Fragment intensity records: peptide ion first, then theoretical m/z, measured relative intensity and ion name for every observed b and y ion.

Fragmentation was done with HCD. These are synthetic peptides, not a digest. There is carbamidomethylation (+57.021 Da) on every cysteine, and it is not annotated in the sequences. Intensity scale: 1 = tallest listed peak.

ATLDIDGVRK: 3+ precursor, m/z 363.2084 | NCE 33
{147.113, 0.164} (y1)
{173.092, 0.114} (b2)
{230.156, 0.046} (y4++)
{287.669, 0.081} (y5++)
{303.214, 0.044} (y2)
{344.211, 0.046} (y6++)
{401.725, 0.043} (y7++)
{402.282, 0.025} (y3)
{458.267, 0.018} (y8++)
{459.304, 0.501} (y4)
{574.331, 1.000} (y5)
{687.415, 0.321} (y6)
{802.442, 0.278} (y7)

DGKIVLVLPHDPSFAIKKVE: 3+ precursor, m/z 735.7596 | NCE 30
{148.060, 0.656} (y1)
{247.129, 0.116} (y2)
{301.151, 0.601} (b3)
{375.224, 0.450} (y3)
{414.235, 1.000} (b4)
{503.319, 0.186} (y4)
{509.800, 0.287} (y9++)
{513.303, 0.469} (b5)
{594.343, 0.417} (b11++)
{626.387, 0.241} (b6)
{635.843, 0.143} (y11++)
{684.370, 0.979} (y12++)
{725.456, 0.446} (b7)
{740.912, 0.423} (y13++)
{790.446, 0.236} (y14++)
{795.438, 0.168} (b15++)
{838.540, 0.337} (b8)
{846.988, 0.375} (y15++)
{896.522, 0.585} (y16++)
{953.064, 0.407} (y17++)
{1018.593, 0.605} (y9)
{1133.620, 0.138} (y10)

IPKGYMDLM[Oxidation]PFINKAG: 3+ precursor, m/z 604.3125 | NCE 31
{147.076, 0.052} (y2)
{211.144, 0.064} (b2)
{275.171, 0.090} (y3)
{325.187, 0.007} (y6++)
{339.239, 0.022} (b3)
{373.713, 0.545} (y7++)
{389.214, 0.186} (y4)
{403.199, 0.118} (b7++)
{447.231, 0.091} (y8++)
{459.741, 0.114} (b8++)
{502.298, 0.213} (y5)
{533.259, 0.072} (b9++)
{559.324, 0.029} (b5)
{649.367, 0.117} (y6)
{690.364, 0.044} (b6)
{708.339, 0.025} (y12++)
{746.420, 1.000} (y7)
{768.883, 0.052} (b13++)
{805.391, 0.374} (b7)
{849.423, 0.028} (y15++)
{893.455, 0.028} (y8)
{918.475, 0.346} (b8)
{1065.511, 0.124} (b9)

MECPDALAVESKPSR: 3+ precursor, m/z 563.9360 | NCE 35
{175.119, 0.197} (y1)
{261.090, 0.455} (b2)
{262.151, 0.027} (y2)
{287.669, 0.029} (y5++)
{359.204, 0.510} (y3)
{401.725, 0.076} (y7++)
{421.121, 0.207} (b3)
{437.243, 0.113} (y8++)
{487.299, 0.150} (y4)
{493.785, 0.110} (y9++)
{529.304, 0.112} (y10++)
{574.331, 0.575} (y5)
{586.817, 0.151} (y11++)
{635.344, 0.638} (y12++)
{703.373, 0.747} (y6)
{704.238, 0.048} (b6)
{715.359, 0.170} (y13++)
{802.442, 0.668} (y7)
{873.479, 1.000} (y8)
{986.563, 0.345} (y9)
{1057.600, 0.221} (y10)
{1172.627, 0.166} (y11)
{1269.680, 0.140} (y12)

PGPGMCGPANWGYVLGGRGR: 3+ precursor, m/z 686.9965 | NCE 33
{155.081, 0.309} (b2)
{175.119, 0.136} (y1)
{232.140, 0.021} (y2)
{251.646, 0.015} (y5++)
{252.134, 0.020} (b3)
{309.156, 0.071} (b4)
{357.722, 0.030} (y7++)
{440.196, 0.077} (b5)
{467.764, 0.018} (y9++)
{502.284, 0.065} (y5)
{560.804, 0.066} (y10++)
{615.369, 0.059} (y6)
{617.826, 0.073} (y11++)
{701.871, 0.354} (y13++)
{730.381, 0.823} (y14++)
{810.397, 1.000} (y15++)
{875.917, 0.296} (y16++)
{904.428, 0.689} (y17++)
{934.522, 0.030} (y9)
{952.954, 0.246} (y18++)
{981.465, 0.484} (y19++)

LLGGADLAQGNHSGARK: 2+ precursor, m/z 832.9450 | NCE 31
{147.113, 0.115} (y1)
{227.175, 0.243} (b2)
{284.197, 0.040} (b3)
{303.214, 0.054} (y2)
{341.218, 0.047} (b4)
{431.272, 0.171} (y4)
{477.747, 0.047} (y9++)
{513.265, 0.111} (y10++)
{518.305, 0.308} (y5)
{527.282, 0.307} (b6)
{569.807, 0.305} (y11++)
{627.321, 0.196} (y12++)
{640.366, 0.098} (b7)
{655.363, 0.250} (y6)
{662.839, 0.076} (y13++)
{691.350, 0.279} (y14++)
{719.861, 1.000} (y15++)
{759.892, 0.107} (b16++)
{769.406, 0.235} (y7)
{776.403, 0.427} (y16++)
{826.428, 0.826} (y8)
{839.462, 0.053} (b9)
{954.486, 0.692} (y9)
{1010.527, 0.076} (b11)
{1025.524, 0.857} (y10)
{1138.608, 0.411} (y11)
{1253.635, 0.373} (y12)
{1324.672, 0.073} (y13)
{1381.693, 0.070} (y14)
{1438.715, 0.615} (y15)

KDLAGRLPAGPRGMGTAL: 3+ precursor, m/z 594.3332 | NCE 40
{132.102, 0.578} (y1)
{203.139, 0.255} (y2)
{244.129, 0.174} (b2)
{321.190, 0.048} (b6++)
{357.213, 0.071} (b3)
{428.250, 0.029} (b4)
{485.272, 0.044} (b5)
{514.271, 0.044} (y11++)
{538.814, 0.023} (b11++)
{616.865, 0.048} (b12++)
{641.373, 0.064} (b6)
{645.375, 0.025} (b13++)
{677.375, 0.199} (y14++)
{712.893, 0.689} (y15++)
{739.406, 0.172} (b15++)
{769.435, 0.866} (y16++)
{789.930, 0.171} (b16++)
{802.424, 0.080} (y8)
{825.449, 0.081} (b17++)
{826.949, 1.000} (y17++)
{859.445, 0.117} (y9)
{930.483, 0.062} (y10)
{979.568, 0.029} (b10)
{1027.535, 0.475} (y11)
{1140.619, 0.113} (y12)

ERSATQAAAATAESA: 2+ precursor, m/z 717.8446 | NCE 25
{177.087, 0.510} (y2)
{443.723, 0.421} (b9++)
{444.220, 0.333} (b4)
{478.214, 0.279} (y5)
{479.241, 0.521} (b10++)
{529.765, 0.672} (b11++)
{565.283, 0.301} (b12++)
{629.805, 0.465} (b13++)
{653.323, 0.253} (y14++)
{673.321, 1.000} (b14++)
{673.326, 1.000} (b6)
{744.363, 0.219} (b7)
{815.401, 0.543} (b8)
{886.438, 0.721} (b9)
{957.475, 0.705} (b10)
{1058.522, 0.424} (b11)
{1129.560, 0.490} (b12)
{1258.602, 0.312} (b13)

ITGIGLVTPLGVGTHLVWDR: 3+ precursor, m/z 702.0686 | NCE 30
{175.119, 0.118} (y1)
{215.139, 0.290} (b2)
{272.160, 0.266} (b3)
{290.146, 0.051} (y2)
{385.245, 0.085} (b4)
{442.266, 0.137} (b5)
{476.225, 0.085} (y3)
{555.350, 0.039} (b6)
{570.301, 0.091} (y10++)
{575.294, 0.091} (y4)
{626.844, 0.041} (y11++)
{675.370, 1.000} (y12++)
{688.378, 0.061} (y5)
{725.894, 0.760} (y13++)
{775.428, 0.395} (y14++)
{825.437, 0.058} (y6)
{831.970, 0.137} (y15++)
{860.481, 0.577} (y16++)
{945.533, 0.203} (y18++)
{983.506, 0.175} (y8)
{996.057, 0.059} (y19++)
{1139.596, 0.139} (y10)
{1252.680, 0.058} (y11)
{1349.732, 0.359} (y12)
{1450.780, 0.074} (y13)

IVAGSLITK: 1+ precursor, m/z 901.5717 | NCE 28
{213.160, 0.110} (b2)
{248.160, 0.207} (y2)
{361.245, 0.453} (y3)
{428.250, 0.395} (b5)
{474.329, 0.338} (y4)
{541.334, 1.000} (b6)
{561.361, 0.171} (y5)
{618.382, 0.247} (y6)
{654.419, 0.402} (b7)
{689.419, 0.610} (y7)
{755.466, 0.203} (b8)